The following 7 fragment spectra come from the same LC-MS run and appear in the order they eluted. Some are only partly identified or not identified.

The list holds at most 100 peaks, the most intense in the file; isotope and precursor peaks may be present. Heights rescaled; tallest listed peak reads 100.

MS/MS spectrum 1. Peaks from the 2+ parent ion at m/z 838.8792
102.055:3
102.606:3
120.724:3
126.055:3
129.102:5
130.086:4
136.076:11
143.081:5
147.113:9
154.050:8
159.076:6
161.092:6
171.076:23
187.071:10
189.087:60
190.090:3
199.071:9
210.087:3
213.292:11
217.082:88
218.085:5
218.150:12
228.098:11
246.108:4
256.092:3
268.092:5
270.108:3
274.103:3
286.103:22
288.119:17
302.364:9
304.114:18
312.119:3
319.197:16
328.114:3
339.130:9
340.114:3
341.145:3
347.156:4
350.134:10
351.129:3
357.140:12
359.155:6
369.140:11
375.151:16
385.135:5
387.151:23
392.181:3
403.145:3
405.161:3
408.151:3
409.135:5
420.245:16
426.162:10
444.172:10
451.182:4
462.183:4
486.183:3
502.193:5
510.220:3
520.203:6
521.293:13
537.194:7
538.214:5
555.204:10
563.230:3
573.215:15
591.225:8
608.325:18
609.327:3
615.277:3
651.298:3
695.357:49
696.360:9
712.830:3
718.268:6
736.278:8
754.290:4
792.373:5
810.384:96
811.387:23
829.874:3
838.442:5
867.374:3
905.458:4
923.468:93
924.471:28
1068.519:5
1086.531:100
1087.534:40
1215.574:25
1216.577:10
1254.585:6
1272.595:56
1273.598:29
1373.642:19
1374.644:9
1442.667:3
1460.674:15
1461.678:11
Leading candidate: SESTGEYLDSSTTTAK
How sure: 99%
Precursor mass error: +0.8 ppm
Intensity explained: 83%
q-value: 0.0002
Fragment assignments:
E immonium	102.055
y1-H2O	129.102
y1-NH3	130.086
Y immonium	136.076
y1	147.113
internal TG	159.076
internal GE	187.071
a2	189.087
a2 iso1	190.090
b2-H2O	199.071
b2	217.082
b2 iso1	218.085
y2	218.150
internal STG-H2O	228.098
internal STG	246.108
internal TGE-H2O	270.108
b3-H2O	286.103
internal TGE	288.119
b3	304.114
y3	319.197
internal GEY	350.134
internal ESTG	375.151
b4-H2O	387.151
internal YLD	392.181
b4	405.161
y4	420.245
b5-H2O	444.172
internal TGEY	451.182
b5	462.183
y5	521.293
a6	563.230
b6-H2O	573.215
b6	591.225
y6	608.325
y6 iso1	609.327
y7	695.357
y7 iso1	696.360
b7-H2O	736.278
b7	754.290
y8-H2O	792.373
y8	810.384
y8 iso1	811.387
precursor-H2O^2	829.874
b8	867.374
y9-H2O	905.458
y9	923.468
y9 iso1	924.471
y10-H2O	1068.519
y10	1086.531
y10 iso1	1087.534
y11	1215.574
y11 iso1	1216.577
y12-H2O	1254.585
y12	1272.595
y12 iso1	1273.598
y13	1373.642
y13 iso1	1374.644
y14-H2O	1442.667
y14	1460.674
y14 iso1	1461.678

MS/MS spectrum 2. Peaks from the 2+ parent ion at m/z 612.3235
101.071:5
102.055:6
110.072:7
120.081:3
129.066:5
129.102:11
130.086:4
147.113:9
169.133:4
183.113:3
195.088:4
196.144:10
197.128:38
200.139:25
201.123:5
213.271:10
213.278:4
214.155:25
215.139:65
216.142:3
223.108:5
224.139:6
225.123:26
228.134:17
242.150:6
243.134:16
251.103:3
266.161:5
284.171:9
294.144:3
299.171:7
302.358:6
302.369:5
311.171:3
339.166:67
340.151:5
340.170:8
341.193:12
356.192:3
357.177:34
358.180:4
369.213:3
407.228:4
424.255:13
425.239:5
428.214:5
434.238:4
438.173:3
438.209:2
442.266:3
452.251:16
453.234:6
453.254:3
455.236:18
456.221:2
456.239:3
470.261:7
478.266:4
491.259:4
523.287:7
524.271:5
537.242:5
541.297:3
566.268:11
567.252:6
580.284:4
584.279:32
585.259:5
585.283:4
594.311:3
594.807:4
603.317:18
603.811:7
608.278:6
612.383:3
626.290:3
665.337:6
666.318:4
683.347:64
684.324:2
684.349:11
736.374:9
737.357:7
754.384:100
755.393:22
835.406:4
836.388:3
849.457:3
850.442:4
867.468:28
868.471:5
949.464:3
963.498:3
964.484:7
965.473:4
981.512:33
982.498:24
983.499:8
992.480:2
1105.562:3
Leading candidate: Q(deam)INLAVENGHK
How sure: 95%
Precursor mass error: +1.5 ppm
Intensity explained: 75%
Fragment assignments:
a1	102.055
H immonium	110.072
y1-H2O	129.102
y1-NH3	130.086
y1	147.113
internal GH	195.088
internal IN-CO	200.139
a2	215.139
a2 iso1	216.142
b2-H2O	225.123
internal IN	228.134
b2	243.134
y2-H2O	266.161
y2	284.171
internal NLA	299.171
b3-H2O	339.166
b3-NH3	340.151
b3-H2O iso1	340.170
y3	341.193
b3	357.177
b3 iso1	358.180
y8^2	434.238
internal ENGH	438.173
y4-NH3	438.209
a4	442.266
b4-H2O	452.251
b4-NH3	453.234
b4-H2O iso1	453.254
y4	455.236
y4 iso1	456.239
b4	470.261
y9^2	491.259
b5-H2O	523.287
b5-NH3	524.271
b5	541.297
y5-H2O	566.268
y5-NH3	567.252
y5	584.279
y5 iso1	585.283
precursor-H2O^2	603.317
precursor-NH3^2	603.811
y6-H2O	665.337
y6-NH3	666.318
y6	683.347
y6 iso1	684.349
y7-H2O	736.374
y7-NH3	737.357
y7	754.384
y7 iso1	755.393
y8-H2O	849.457
y8-NH3	850.442
y8	867.468
y8 iso1	868.471
y9-H2O	963.498
y9-NH3	964.484
y9	981.512

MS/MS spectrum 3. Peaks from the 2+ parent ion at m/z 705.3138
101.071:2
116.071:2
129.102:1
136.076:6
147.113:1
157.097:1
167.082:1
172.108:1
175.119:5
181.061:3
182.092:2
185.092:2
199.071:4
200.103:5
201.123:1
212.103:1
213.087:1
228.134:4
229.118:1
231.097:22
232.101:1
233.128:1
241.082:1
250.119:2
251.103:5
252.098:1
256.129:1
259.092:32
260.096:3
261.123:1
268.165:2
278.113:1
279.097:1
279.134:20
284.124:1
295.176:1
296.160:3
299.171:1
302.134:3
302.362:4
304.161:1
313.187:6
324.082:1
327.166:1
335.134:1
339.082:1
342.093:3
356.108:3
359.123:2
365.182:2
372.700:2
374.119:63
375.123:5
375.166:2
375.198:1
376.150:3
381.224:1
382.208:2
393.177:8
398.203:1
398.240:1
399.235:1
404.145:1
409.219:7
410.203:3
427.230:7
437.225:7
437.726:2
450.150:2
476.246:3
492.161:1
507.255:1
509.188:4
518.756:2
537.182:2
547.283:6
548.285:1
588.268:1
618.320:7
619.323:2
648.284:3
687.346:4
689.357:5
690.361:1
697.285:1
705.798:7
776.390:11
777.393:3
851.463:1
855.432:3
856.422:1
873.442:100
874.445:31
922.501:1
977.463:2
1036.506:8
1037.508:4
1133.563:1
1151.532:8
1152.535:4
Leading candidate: unassigned

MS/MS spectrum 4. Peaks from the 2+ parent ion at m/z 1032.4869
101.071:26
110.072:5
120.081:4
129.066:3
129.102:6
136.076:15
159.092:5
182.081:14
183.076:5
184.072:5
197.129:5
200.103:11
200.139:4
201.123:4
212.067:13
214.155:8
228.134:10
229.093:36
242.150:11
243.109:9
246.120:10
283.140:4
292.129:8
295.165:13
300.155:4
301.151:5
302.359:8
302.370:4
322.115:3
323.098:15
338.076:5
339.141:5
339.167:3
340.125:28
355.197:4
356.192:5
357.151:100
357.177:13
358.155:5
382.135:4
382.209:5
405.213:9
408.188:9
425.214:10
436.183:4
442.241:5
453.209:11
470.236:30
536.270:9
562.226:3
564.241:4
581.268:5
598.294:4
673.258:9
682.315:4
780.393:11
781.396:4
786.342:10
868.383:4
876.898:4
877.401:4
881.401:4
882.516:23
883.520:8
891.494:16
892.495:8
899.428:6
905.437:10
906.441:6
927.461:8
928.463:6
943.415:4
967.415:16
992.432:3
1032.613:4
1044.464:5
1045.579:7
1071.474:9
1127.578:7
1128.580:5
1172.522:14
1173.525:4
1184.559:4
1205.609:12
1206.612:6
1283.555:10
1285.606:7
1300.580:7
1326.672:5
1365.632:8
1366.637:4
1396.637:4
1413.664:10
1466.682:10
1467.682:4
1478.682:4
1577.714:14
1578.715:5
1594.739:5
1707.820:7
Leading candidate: NNQIQTGDLIHEDYQLY
How sure: 99%
Precursor mass error: -0.2 ppm
Intensity explained: 51%
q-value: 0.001
Fragment assignments:
Q immonium	101.071
H immonium	110.072
Y immonium	136.076
y1	182.081
b2-NH3	212.067
internal QI-CO	214.155
b2	229.093
internal QI	242.150
internal NQ	243.109
internal YQ	292.129
y2	295.165
b3-H2O	339.141
b3-NH3	340.125
internal NQI	356.192
b3	357.151
b3 iso1	358.155
internal HED	382.135
y3-H2O	405.213
a4	442.241
b4-NH3	453.209
b4	470.236
b5-NH3	581.268
b5	598.294
b6-NH3	682.315
b15-NH3^2	876.898
b15-NH3^2 iso1	877.401
y7	967.415
y11	1365.632
y11 iso1	1366.637
y12	1466.682
y12 iso1	1467.682
b13	1478.682
y13-NH3	1577.714
y13-NH3 iso1	1578.715
y13	1594.739
y14	1707.820

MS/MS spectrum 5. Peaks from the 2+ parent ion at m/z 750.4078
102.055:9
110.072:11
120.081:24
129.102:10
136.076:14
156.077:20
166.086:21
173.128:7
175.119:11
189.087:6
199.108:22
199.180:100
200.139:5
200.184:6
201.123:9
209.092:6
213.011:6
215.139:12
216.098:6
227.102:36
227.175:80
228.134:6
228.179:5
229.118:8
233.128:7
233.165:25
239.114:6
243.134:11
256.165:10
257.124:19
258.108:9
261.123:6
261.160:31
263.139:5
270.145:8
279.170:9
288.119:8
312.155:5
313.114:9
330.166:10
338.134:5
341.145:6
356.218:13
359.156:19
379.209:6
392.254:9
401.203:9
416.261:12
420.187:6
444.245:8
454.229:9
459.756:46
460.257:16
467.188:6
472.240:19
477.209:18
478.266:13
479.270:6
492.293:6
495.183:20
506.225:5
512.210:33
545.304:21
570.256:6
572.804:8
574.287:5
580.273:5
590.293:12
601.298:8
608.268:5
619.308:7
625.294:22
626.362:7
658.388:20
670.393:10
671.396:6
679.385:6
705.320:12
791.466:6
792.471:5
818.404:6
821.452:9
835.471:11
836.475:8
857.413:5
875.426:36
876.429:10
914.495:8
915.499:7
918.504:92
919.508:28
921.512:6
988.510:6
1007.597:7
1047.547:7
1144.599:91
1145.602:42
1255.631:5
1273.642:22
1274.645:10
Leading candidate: IIEPEPYLEQLR
How sure: 99%
Precursor mass error: -1.4 ppm
Intensity explained: 45%
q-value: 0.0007
Fragment assignments:
E immonium	102.055
Y immonium	136.076
y1	175.119
a2	199.180
a2 iso1	200.184
b2	227.175
b2 iso1	228.179
b3	356.218
y3	416.261
y7^2	459.756
y7^2 iso1	460.257
y4	545.304
y9^2	572.804
y5	658.388
y6	821.452
y7	918.504
y7 iso1	919.508
y8	1047.547
y9	1144.599
y9 iso1	1145.602
y10-H2O	1255.631
y10	1273.642
y10 iso1	1274.645

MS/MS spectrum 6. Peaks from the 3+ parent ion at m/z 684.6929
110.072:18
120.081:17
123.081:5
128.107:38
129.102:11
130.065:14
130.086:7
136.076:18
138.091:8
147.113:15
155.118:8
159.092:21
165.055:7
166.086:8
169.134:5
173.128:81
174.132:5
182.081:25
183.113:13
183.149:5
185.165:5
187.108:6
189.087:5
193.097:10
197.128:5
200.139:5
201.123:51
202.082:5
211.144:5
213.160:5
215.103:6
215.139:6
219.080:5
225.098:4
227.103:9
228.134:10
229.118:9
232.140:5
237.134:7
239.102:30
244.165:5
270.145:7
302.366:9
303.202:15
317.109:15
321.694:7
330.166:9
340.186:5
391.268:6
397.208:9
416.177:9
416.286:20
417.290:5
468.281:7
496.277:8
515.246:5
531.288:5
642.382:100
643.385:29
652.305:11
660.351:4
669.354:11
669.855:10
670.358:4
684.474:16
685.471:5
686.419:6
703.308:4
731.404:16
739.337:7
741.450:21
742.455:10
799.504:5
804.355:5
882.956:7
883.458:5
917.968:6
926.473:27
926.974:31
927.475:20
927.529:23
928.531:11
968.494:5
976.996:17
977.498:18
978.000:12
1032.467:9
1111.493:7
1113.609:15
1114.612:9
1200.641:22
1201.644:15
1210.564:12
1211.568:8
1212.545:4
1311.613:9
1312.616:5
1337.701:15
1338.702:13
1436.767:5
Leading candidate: VTSNDVVHSWWVPELGVK
How sure: 99%
Precursor mass error: +4.5 ppm
Intensity explained: 67%
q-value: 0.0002
Fragment assignments:
H immonium	110.072
y1-H2O	129.102
y1-NH3	130.086
y1	147.113
W immonium	159.092
internal VP-CO	169.134
a2	173.128
a2 iso1	174.132
b2-H2O	183.113
internal DV-CO	187.108
internal TS	189.087
internal VP	197.128
b2	201.123
internal SN	202.082
internal DV	215.103
internal HS	225.098
internal PE	227.103
internal VH	237.134
b3-H2O	270.145
y3	303.202
internal SND	317.109
y6^2	321.694
internal PEL	340.186
internal PELG	397.208
internal SNDV	416.177
y4	416.286
y4 iso1	417.290
internal PELGV	496.277
y6	642.382
y6 iso1	643.385
y11-H2O^2	660.351
y11^2	669.354
y11^2 iso1	669.855
y11^2 iso2	670.358
y7	741.450
y7 iso1	742.455
y15^2	882.956
y15^2 iso1	883.458
y16-NH3^2	917.968
y16^2	926.473
y16^2 iso1	926.974
y16^2 iso2	927.475
y8	927.529
y8 iso1	928.531
y17^2	976.996
y17^2 iso1	977.498
y17^2 iso2	978.000
y9	1113.609
y9 iso1	1114.612
y10	1200.641
y10 iso1	1201.644
b11	1311.613
b11 iso1	1312.616
y11	1337.701
y11 iso1	1338.702
y12	1436.767

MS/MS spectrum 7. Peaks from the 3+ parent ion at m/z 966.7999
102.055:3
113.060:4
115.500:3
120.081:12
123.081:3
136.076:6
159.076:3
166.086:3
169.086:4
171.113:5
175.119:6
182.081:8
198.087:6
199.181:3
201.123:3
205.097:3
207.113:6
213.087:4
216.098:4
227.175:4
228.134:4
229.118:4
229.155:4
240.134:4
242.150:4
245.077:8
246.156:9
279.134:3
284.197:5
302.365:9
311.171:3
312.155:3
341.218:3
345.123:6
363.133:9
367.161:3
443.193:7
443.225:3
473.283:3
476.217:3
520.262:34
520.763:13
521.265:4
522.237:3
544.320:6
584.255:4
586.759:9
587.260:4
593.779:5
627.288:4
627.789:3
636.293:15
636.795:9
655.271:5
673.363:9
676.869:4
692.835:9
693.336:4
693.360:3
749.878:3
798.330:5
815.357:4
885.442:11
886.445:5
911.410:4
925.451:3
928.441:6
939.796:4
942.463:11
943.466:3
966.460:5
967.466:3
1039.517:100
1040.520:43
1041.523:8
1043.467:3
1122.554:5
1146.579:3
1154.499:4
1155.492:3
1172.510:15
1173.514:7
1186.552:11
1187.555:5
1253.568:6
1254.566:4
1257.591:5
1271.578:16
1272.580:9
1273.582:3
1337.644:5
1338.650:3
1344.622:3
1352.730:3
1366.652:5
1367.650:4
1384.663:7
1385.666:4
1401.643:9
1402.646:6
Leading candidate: no confident match

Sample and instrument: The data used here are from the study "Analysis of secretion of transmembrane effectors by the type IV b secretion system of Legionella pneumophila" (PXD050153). The material is from Legionella pneumophila. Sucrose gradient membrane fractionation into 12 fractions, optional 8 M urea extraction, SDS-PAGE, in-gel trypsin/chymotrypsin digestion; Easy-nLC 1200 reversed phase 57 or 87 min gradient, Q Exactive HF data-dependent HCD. Cleaved with trypsin. Fragmentation = HCD.